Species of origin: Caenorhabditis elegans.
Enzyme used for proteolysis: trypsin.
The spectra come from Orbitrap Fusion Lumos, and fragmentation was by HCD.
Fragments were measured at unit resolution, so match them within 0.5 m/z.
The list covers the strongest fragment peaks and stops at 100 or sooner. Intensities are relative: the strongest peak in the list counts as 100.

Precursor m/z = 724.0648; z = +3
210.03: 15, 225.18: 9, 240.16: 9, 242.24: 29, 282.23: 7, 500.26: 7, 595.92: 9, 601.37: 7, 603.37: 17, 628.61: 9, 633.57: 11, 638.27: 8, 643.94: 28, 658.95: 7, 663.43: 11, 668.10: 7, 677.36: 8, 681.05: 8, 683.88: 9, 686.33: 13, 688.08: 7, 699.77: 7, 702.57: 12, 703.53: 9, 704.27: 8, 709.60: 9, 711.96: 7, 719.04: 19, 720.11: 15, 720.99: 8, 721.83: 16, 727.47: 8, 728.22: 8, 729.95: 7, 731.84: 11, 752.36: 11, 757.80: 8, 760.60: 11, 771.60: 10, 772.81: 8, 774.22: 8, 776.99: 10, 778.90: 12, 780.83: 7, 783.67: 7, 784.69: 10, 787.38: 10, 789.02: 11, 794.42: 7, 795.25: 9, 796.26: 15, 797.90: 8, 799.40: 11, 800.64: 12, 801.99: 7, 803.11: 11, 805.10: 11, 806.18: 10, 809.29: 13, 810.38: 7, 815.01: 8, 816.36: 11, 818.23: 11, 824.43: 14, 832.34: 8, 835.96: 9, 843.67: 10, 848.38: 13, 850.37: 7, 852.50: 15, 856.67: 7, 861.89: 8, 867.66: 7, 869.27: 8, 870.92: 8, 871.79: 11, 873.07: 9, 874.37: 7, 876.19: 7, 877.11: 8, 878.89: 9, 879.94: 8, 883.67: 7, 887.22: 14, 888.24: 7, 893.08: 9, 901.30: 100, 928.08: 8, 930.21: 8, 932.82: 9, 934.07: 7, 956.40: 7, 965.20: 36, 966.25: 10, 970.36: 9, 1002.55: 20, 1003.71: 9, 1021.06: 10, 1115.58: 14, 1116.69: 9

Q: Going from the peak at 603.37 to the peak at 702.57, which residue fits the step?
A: Observed 99.20, residue mass 99.07, matched to valine (V).

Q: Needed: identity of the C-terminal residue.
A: Residue: arginine (R).

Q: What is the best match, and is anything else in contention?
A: LQKPIAFAWIDNAVGKNER, probability 99%

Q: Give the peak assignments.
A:
* 225.18 = b2-17
* 242.24 = b2
* 603.37 = y5
* 702.57 = y6
* 760.60 = y13^2
* 784.69 = b14^2
* 796.26 = y14^2
* 852.50 = y15^2 or b8-17
* 877.11 = b16^2
* 901.30 = y16^2
* 934.07 = b17^2
* 965.20 = y17^2
* 1002.55 = y9
* 1003.71 = y9 13C
* 1115.58 = y10
* 1116.69 = y10 13C

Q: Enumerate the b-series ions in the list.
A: b2, b14, b16 and b17.

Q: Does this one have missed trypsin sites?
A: The number of missed sites is 1: after K16.

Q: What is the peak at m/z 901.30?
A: m/z 901.30 is y16^2: the last 16 residues (PIAFAWIDNAVGKNER), charge 2+.